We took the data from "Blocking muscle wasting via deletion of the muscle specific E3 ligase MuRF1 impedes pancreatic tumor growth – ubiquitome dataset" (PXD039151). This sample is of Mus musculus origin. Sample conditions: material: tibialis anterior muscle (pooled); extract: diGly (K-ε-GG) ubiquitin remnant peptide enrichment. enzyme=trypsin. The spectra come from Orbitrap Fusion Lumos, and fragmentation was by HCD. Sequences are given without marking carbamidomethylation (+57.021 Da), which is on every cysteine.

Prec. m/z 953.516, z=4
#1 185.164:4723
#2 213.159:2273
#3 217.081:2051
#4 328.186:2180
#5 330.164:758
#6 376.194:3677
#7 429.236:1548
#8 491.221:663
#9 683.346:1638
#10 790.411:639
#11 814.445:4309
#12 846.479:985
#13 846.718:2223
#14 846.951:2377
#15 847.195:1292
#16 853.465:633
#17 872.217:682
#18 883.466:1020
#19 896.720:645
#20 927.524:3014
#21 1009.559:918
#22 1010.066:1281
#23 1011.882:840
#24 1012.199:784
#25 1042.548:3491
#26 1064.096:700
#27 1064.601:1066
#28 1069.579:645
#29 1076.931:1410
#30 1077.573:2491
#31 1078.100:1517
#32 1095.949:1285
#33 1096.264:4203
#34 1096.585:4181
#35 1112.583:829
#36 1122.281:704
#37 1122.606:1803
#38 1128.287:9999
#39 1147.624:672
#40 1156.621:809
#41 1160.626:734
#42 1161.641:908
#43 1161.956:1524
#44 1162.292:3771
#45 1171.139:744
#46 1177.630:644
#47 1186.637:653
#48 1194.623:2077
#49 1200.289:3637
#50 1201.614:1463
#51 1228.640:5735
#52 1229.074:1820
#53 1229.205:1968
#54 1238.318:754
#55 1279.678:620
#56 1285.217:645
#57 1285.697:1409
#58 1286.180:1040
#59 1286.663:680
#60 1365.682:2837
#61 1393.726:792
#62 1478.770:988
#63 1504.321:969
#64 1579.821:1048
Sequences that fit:
- VLDTPGPVLNLRPTDITKDSVTLHWDLPLIDGGSR - 0.90
Mods: none | Molecular formula: C170H276N46O53 | Share of listed intensity explained: 55% | Bond coverage: 14 of 34 | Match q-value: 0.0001 | Measured neutral mass: 3810.035 Da
Peaks accounted for: 1128.287 is y31+++, 1228.640 is y11, 185.164 is a2, 814.445 is y8, 1162.292 is y32+++ 13C, 376.194 is y4, 1200.289 is y33+++, 1042.548 is y10, 927.524 is y9, 1365.682 is y12, 213.159 is b2, 328.186 is b3, 217.081 is internal DT, 683.346 is y12++, 429.236 is b4, 1161.956 is y32+++, 1076.931 is y29+++, 1579.821 is y14, 883.466 is y16++, 1478.770 is y13, 330.164 is internal LDT, 491.221 is y5, 790.411 is y14++